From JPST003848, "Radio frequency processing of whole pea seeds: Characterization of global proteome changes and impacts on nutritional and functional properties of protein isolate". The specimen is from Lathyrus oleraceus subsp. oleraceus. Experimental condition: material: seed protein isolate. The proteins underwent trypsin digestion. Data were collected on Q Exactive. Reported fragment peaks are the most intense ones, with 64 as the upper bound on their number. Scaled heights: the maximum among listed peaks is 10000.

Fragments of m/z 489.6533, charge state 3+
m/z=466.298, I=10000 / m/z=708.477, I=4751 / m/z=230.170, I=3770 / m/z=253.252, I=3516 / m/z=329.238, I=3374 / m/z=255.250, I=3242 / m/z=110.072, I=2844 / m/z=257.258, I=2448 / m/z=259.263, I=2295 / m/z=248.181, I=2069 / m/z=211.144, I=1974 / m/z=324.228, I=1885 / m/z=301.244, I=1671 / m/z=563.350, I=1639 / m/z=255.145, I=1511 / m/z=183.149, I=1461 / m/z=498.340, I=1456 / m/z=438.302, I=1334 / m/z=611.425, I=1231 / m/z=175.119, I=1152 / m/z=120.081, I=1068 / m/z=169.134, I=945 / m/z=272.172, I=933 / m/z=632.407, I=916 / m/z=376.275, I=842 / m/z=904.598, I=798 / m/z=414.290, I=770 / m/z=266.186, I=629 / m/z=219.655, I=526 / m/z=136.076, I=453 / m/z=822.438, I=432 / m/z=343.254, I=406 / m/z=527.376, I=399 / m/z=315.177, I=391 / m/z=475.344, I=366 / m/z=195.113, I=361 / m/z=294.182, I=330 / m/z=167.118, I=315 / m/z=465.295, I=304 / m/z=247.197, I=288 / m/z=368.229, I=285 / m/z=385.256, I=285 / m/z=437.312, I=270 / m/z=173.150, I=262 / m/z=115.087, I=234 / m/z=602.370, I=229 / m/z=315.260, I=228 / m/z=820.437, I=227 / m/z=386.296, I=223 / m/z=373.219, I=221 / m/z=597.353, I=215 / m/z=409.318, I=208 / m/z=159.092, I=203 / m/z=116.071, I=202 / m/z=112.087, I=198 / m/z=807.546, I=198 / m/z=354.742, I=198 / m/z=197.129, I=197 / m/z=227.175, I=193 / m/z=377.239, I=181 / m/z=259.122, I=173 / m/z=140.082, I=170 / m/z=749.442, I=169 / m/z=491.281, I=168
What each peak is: 175.119 (y1), 272.172 (y2), 385.256 (y3), 498.340 (y4), 611.425 (y5), 708.477 (y6), 354.742 (y6^2), 807.546 (y7), 904.598 (y8), 329.238 (b1), 466.298 (b2), 563.350 (b3), 255.145 (y2-NH3), 368.229 (y3-NH3), 301.244 (a1), 438.302 (a2), 167.118 (internal-PP-CO), 169.134 (internal-PV-CO), 183.149 (internal-PL-CO), 195.113 (internal-PP), 197.129 (internal-PV), 211.144 (internal-PL), 227.175 (internal-LL), 294.182 (internal-PPV), 324.228 (internal-PLL), 437.312 (internal-PLLL), 110.072 (imm. H), 112.087 (imm. R-NH3), 230.170 (tag ion)
Peptide call: [TMT6plex]-VHPPVPLLLPR - very high
Modifications: a TMT 6/10/11-plex tag on the N-terminus
Theoretical neutral mass: 1465.9336 Da
Mass error: +3.0 ppm
Intensity explained: 65%
Backbone bonds with an ion: 10 of 10
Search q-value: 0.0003
Protein's organism: Pisum sativum
Measured neutral mass: 1465.938 Da